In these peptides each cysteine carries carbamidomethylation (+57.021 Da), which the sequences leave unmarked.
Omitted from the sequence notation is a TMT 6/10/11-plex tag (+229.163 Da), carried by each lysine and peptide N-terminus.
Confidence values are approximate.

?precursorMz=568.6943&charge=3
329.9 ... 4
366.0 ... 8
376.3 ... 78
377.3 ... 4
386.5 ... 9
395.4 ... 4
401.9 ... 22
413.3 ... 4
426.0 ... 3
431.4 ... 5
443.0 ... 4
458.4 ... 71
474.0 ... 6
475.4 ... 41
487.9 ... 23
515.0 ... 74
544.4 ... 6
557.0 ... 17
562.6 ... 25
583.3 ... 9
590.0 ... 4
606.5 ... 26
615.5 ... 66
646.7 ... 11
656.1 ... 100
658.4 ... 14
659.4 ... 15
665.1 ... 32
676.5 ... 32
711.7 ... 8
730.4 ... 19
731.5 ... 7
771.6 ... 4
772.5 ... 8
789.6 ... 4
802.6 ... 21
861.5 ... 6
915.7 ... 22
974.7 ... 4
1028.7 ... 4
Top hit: SLSTIAILNSVK [99%]
Modified residues: only the fixed ones; Theoretical neutral mass: 1703.0599 Da; Mass error: +0.7 ppm; Backbone bonds with an ion: 5 of 11; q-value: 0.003; Protein match: Condensin-2 complex subunit D3 (NCAPD3, P42695); Location: 1348-1359; Species: Homo sapiens; Neutral mass: 1703.061 Da; Order not fixed by the main ion series: S1-A6, N9-S10
What each peak is: 376.3 is y1 | 475.4 is y2 | 676.5 is y4 | 789.6 is y5 | 395.4 is y5++ | 802.6 is b6 | 401.9 is b6++ | 915.7 is b7 | 458.4 is b7++ | 1028.7 is b8 | 515.0 is b8++ | 615.5 is b10++ | 665.1 is b11++ | 658.4 is y4-H2O | 659.4 is y4-NH3 | 771.6 is y5-H2O | 772.5 is y5-NH3 | 443.0 is y6-H2O++ | 606.5 is b10-H2O++ | 656.1 is b11-H2O++ | 377.3 is y1 M+1

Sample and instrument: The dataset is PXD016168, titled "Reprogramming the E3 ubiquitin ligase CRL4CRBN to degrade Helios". Source species: Homo sapiens. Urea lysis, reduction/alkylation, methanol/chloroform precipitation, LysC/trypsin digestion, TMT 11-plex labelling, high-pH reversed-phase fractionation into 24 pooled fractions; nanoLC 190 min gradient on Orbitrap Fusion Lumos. Sample details: run type: fraction series; strain: Jurkat; material: cells; health: T-cell acute lymphoblastic leukemia cell line; time: 4 hours; tmt channels: vehicle (DMSO) x3, ALV1 1 µM, ALV2 1 µM; fraction: 16. The protease used was trypsin. MS/MS on Orbitrap Fusion Lumos, fragmentation by CID. Expect fragment mass errors of up to 0.5 m/z.